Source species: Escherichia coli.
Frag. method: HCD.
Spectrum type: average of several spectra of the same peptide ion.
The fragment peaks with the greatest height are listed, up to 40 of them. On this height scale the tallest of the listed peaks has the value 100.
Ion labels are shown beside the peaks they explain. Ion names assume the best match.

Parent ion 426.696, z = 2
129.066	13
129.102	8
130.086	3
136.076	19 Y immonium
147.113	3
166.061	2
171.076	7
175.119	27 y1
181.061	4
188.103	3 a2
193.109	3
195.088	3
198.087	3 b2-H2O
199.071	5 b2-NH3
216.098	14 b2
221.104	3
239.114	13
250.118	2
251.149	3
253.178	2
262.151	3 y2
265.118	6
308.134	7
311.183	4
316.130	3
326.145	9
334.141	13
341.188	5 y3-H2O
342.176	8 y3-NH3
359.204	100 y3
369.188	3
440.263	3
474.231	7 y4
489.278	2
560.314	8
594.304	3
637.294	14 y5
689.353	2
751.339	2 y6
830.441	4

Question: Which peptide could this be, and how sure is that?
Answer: TNYDPSR
Certainty: 99%

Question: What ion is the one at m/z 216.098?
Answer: That's b2 at m/z 216.098, in other words the first 2 residues (TN), charge 1+.

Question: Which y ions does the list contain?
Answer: y1, y2, y3, y4, y5 and y6.

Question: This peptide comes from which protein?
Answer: Ribonucleoside-diphosphate reductase 1 subunit alpha (nrdA, P00452), residues 697 to 703.